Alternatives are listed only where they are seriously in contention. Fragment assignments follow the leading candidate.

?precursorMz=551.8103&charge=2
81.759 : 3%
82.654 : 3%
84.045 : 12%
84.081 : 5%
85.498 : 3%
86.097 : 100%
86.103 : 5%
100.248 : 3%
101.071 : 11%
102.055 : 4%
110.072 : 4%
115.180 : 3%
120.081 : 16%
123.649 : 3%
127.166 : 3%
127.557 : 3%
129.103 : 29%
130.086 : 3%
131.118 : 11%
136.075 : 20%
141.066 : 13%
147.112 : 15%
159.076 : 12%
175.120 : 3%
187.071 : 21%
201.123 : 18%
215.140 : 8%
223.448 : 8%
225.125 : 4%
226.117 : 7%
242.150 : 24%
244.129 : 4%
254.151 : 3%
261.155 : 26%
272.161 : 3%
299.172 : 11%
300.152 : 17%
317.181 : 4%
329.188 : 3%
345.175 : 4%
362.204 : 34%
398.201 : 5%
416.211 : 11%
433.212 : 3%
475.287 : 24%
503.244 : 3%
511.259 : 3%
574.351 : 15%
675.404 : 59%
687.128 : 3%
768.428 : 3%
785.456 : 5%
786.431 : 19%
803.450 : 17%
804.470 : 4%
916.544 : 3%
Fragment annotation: y1 +K (147.11), y2 +N (261.16), y3 +T (362.20), y4 +L (475.29), y5 +V (574.35), y6 +T (675.40), y7 +Q (803.45), y8 +L (916.54), b2 +AD (187.07), b3 +L (300.15), y1-H2O (129.10), y1-NH3 (130.09), y2-NH3 (244.13), y3-NH3 (345.18), y7-H2O (785.46), y7-NH3 (786.43), b5-H2O (511.26), a2 (159.08), a3 (272.16), internal-TV (201.12), internal-LT (215.14), internal-LQ (242.15), Imm-Q-NH3 (84.05), Imm-K-NH3 (84.08), Imm-L/I (86.10), Imm-Q (101.07)
ID: ADLQTVLTNK (secure, 99%)
Elemental formula: C47H83N13O17; Intensity explained: 74%

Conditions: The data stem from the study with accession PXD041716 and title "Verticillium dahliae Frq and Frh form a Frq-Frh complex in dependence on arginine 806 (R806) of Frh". Derived from Verticillium dahliae JR2. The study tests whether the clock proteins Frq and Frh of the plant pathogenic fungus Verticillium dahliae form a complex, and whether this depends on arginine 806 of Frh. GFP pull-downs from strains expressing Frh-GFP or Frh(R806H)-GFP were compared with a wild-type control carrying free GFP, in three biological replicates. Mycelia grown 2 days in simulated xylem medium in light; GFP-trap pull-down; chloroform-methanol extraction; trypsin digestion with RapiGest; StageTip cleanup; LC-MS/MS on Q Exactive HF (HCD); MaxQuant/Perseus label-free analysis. Experimental condition: strain: JR2; material: mycelium; medium: simulated xylem medium; time: 2 days; extract: GFP pull-down eluate. enzyme=trypsin. Which instrument? Q Exactive HF. Fragment m/z values are singly charged equivalents where a charge could be assigned, and as recorded otherwise.